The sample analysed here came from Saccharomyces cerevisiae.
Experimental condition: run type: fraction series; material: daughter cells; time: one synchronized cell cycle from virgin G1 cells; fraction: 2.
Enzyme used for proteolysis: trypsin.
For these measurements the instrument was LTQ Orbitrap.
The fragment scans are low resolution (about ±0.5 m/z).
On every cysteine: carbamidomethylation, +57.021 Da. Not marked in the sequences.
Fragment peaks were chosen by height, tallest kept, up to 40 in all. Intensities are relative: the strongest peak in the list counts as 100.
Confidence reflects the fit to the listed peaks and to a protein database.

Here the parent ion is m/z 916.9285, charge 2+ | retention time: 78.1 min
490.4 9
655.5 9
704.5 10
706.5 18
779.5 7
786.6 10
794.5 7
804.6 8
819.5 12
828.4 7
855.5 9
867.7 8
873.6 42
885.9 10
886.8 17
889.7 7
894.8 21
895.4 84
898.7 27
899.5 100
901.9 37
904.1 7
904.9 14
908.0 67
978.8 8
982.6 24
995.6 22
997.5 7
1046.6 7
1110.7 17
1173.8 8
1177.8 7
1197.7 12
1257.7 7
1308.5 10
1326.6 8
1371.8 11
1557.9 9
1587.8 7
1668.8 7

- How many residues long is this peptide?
  The peptide has 14 residues.

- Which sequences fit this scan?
  QFWNFQYDTIEVDK
Certainty: confident

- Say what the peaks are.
  y4: 490.4
y6: 704.5
b5-NH3: 706.5
y12^2: 779.5
y7: 819.5
precursor-H2O^2: 908.0
y8: 982.6
b7-NH3: 997.5
y9: 1110.7
y10: 1257.7
y11: 1371.8
y12: 1557.9
b13-H2O: 1668.8